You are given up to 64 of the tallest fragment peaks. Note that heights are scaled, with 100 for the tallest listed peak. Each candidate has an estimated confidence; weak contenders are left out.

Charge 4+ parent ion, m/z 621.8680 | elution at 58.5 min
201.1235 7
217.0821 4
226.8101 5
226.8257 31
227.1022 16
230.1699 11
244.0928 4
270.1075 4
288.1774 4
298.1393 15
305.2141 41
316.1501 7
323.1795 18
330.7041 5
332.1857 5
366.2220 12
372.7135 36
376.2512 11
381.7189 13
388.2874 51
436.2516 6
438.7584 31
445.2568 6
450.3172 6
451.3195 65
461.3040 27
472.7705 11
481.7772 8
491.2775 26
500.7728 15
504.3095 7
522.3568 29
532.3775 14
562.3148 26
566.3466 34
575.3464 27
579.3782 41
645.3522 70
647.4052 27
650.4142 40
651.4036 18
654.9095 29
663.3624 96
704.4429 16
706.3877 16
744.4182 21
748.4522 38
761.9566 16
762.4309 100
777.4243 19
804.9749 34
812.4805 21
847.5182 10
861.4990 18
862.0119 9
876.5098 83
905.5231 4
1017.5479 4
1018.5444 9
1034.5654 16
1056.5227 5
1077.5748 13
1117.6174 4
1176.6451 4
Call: (+304.21)-ADATVVTDVK(+304.21)PEAGAK(+304.21)
P(correct): 99%
Next best: none in contention
Molecular formula: C91[13C]21H189N21[15N]6O34; Bond coverage: 14 of 15; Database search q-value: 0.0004; Protein match: Putative signal peptide protein containing LysM motif (Bd2473, Q6MKC8); Residues: 218-233; Stretches of unproven order: P11-E12
Identified fragments:
y1: 451.32
y2: 522.36
y3: 579.38
y4: 650.41
y6: 876.51
y6++: 438.76
y7++: 654.91
y8++: 704.44
y9++: 761.96
y10++: 812.48
y11++: 862.01
b1: 376.25
b2: 491.28
b3: 562.31
b4: 663.36
b5: 762.43
b6: 861.50
b8: 1077.57
b9: 1176.65
b10++: 804.97
y5-NH3++: 381.72
b4-H2O: 645.35
b5-H2O: 744.42
int TV: 201.12
int TD: 217.08
int PE: 227.10
int PEA: 298.14
int VTD: 316.15
int VK(+304.21): 532.38
int DVK(+304.21): 647.41
int TDVK(+304.21): 748.45
whole tag: 305.21

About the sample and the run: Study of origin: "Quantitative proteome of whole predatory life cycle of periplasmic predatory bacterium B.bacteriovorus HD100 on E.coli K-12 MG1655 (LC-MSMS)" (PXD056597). The sample originates from Bdellovibrio bacteriovorus HD100. Experimental condition: strain: HD100 and K-12 MG1655; material: cell pellet; genotype: wild type; medium: Ca/HEPES buffer. Cleavage enzyme: trypsin. Instrument used: Orbitrap Fusion Lumos.